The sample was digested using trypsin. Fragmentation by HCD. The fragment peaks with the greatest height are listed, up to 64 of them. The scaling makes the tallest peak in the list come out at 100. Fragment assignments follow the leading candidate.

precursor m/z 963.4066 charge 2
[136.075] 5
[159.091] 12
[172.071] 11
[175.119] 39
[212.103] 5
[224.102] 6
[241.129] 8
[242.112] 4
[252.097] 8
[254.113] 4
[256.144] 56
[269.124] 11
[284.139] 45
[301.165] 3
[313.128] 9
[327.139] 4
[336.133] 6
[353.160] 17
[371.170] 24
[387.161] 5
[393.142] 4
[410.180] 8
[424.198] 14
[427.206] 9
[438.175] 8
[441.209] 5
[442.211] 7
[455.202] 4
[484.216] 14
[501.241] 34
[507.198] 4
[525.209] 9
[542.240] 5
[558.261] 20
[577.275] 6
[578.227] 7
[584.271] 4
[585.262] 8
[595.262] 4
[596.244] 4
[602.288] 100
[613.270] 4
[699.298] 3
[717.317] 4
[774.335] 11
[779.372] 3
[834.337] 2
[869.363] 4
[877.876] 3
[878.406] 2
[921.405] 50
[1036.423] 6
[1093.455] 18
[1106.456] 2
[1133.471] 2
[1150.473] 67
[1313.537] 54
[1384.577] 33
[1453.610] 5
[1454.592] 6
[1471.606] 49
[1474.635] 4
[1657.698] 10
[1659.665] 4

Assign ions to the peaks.
y1+ +R (175.119) | y4+ +PND (501.241) | y5+ +T (602.288) | y6+ +D (717.317) | y7+ +G (774.335) | y8+ +F (921.405) | y9+ +D (1036.423) | y10+ +G (1093.455) | y11+ +G (1150.473) | y12+ +Y (1313.537) | y13+ +A (1384.577) | y14+ +S (1471.606) | y15+ +W (1657.698) | y16++ +P (877.876) | b2+ +GN (172.071) | b3+ +P (269.124) | b4+ +W (455.202) | b5+ +S (542.240) | b6+ +A (613.270) | y3-NH3+ (387.161) | y4-NH3+ (484.216) | y5-H2O+ (584.271) | y5-NH3+ (585.262) | y6-H2O+ (699.298) | y14-H2O+ (1453.610) | y14-NH3+ (1454.592) | y16-NH3++ (869.363) | b3-NH3+ (252.097) | b4-NH3+ (438.175) | b5-NH3+ (525.209) | b6-H2O+ (595.262) | b6-NH3+ (596.244) | a3+ (241.129) | a4+ (427.206) | NP internal (212.103) | PW-CO internal (256.144) | PW internal (284.139) | PWS-H2O internal (353.160) | PWS internal (371.170) | YGGD internal (393.142) | PWSA internal (442.211) | Y immonium (136.075) | W immonium (159.091)

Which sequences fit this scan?
GNPWSAYGGDFGDTPNDR 0.99